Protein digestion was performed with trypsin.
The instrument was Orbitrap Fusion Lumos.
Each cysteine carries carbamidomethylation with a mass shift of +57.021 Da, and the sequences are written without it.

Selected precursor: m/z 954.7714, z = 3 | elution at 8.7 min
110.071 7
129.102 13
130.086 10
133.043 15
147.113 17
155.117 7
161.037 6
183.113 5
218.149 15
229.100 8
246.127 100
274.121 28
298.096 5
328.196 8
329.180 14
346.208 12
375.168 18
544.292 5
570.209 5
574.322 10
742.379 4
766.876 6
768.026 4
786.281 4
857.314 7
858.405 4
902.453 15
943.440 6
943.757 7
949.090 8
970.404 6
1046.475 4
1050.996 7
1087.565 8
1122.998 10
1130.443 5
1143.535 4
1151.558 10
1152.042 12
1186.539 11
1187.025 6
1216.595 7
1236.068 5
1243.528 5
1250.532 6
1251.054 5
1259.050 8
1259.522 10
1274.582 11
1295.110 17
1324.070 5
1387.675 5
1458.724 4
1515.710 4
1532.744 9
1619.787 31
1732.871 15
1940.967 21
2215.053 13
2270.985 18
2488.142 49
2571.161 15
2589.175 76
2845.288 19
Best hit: CLTGESNCHALSGSTAELREDLDQAK (0.99)
Modifications: only the fixed ones | Calculated monoisotopic mass: 2861.2920 Da | Precursor mass error: +0.1 ppm | Share of listed intensity explained: 78% | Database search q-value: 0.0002 | Precursor neutral mass: 2861.292 Da | Order not shown by the fragments: C1-L2, G4-E5, G13-A16, L18-D21, L22-D23
Assigned peaks:
m/z 110.071: immonium H
m/z 129.102: y1-H2O
m/z 130.086: y1-NH3
m/z 133.043: a1
m/z 147.113: y1
m/z 218.149: y2
m/z 246.127: a2
m/z 274.121: b2
m/z 298.096: int CH
m/z 328.196: y3-H2O
m/z 329.180: y3-NH3
m/z 346.208: y3
m/z 375.168: b3
m/z 544.292: y9(2+)
m/z 574.322: y5
m/z 766.876: y14(2+)
m/z 902.453: y17(2+)
m/z 949.090: p-NH3(3+)
m/z 1050.996: y19(2+)
m/z 1087.565: y9
m/z 1130.443: b10
m/z 1151.558: y21(2+)
m/z 1216.595: y10
m/z 1236.068: y23-NH3(2+)
m/z 1243.528: b11
m/z 1250.532: b23-NH3(2+)
m/z 1259.050: b23(2+)
m/z 1295.110: y24(2+)
m/z 1458.724: y13-NH3
m/z 1515.710: y14-NH3
m/z 1532.744: y14
m/z 1619.787: y15
m/z 1732.871: y16
m/z 1940.967: y18
m/z 2215.053: y20
m/z 2270.985: b21-H2O
m/z 2488.142: y23
m/z 2571.161: y24-H2O
m/z 2589.175: y24